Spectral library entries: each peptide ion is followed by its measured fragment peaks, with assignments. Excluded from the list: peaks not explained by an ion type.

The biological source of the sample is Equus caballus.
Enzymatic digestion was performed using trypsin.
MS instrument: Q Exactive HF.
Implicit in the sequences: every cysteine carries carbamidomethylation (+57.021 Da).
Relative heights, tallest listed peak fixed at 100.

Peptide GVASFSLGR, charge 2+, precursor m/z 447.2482
157.098	99	b2
158.093	11	y1-NH3
175.120	65	y1
228.134	14	b3
232.141	13	y2
297.158	10	b4-H2O
432.258	50	y4
579.325	51	y5
666.360	73	y6
737.395	100	y7
Confidence in the match: high

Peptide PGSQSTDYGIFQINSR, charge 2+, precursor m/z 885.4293
155.082	57	b2
175.120	13	y1
198.088	13	internal-SQ-H2O
216.099	14	internal-SQ
224.103	15	b3-H2O
242.115	53	b3
245.124	9	y2-NH3
262.152	9	y2
352.163	10	b4-H2O
370.173	15	b4
376.195	31	y3
489.279	10	y4
617.336	26	y5
673.281	7	b7
764.408	67	y6
877.490	11	y7
934.515	72	y8
1097.577	100	y9
1212.598	48	y10
1313.657	52	y11
1400.685	67	y12
Confidence in the match: high

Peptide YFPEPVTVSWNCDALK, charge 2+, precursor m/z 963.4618
136.076	71	imm. Y
147.113	17	y1
260.197	12	y2
280.166	29	internal-PVT-H2O
283.144	85	a2
298.176	51	internal-PVT
300.192	6	internal-VTV
311.139	28	b2
324.155	26	internal-PEP
331.233	15	y3
347.103	6	internal-CDA
374.171	5	internal-FPE
390.108	7	internal-NCD
397.245	13	internal-PVTV
423.224	15	internal-PEPV
446.261	7	y4
461.147	8	internal-NCDA
484.276	5	internal-PVTVS
606.292	20	y5
695.344	5	y12^2+
720.335	32	y6
906.414	30	y7
976.413	5	y8-NH3
993.447	100	y8
1092.515	29	y9
1193.562	90	y10
1389.684	75	y12
1615.774	14	y14
Confidence in the match: high